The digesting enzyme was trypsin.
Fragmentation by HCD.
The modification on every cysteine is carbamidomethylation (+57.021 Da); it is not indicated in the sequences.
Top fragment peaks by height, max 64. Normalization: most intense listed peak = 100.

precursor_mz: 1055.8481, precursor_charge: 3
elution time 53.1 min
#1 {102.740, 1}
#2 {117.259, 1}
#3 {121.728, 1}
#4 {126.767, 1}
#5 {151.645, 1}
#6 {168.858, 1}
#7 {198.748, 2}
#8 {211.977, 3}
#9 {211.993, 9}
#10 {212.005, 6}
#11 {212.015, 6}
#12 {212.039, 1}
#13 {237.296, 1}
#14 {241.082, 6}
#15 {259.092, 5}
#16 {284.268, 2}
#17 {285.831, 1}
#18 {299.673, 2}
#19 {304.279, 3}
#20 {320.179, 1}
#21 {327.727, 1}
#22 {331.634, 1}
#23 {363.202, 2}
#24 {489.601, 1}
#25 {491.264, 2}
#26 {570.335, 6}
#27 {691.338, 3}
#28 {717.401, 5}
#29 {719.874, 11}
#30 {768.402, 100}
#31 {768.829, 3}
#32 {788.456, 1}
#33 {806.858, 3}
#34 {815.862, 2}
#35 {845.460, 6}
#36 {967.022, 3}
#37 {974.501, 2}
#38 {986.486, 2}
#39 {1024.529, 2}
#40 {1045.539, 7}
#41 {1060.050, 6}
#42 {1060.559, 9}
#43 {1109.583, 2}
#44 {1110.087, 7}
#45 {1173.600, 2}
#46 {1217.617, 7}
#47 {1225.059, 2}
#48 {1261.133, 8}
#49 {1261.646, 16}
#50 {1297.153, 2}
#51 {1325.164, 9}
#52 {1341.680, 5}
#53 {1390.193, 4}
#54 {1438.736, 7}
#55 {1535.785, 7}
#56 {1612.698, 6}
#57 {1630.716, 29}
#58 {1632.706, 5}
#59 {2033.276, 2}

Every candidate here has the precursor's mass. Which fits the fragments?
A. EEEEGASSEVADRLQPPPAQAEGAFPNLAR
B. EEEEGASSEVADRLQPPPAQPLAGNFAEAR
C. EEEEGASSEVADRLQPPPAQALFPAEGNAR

EEEEGASSEVADRLQPPPAQAEGAFPNLAR, choice A. Matching the b and y ions to the spectrum gives 22 for A, 17 for B and 18 for C.

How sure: high
Peaks accounted for: y15++ (768.402); b15 (1630.716); y24++ isotope (1261.646); y14++ (719.874); y20++ isotope (1060.559); y26++ (1325.164); y24++ (1261.133); y15 (1535.785); y14 (1438.736); y10 (1045.539); y23++ (1217.617); y8 (845.460); y20++ (1060.050); b15-H2O (1612.698); b2-H2O (241.082); y5 (570.335); y6 (717.401); y13 (1341.680); b2 (259.092); y18++ (967.022); b15-H2O++ (806.858); b15++ (815.862); b24++ (1225.059); y9 (974.501); y19++ (1024.529); y11 (1173.600); internal-PPPA (363.202); y21++ (1109.583)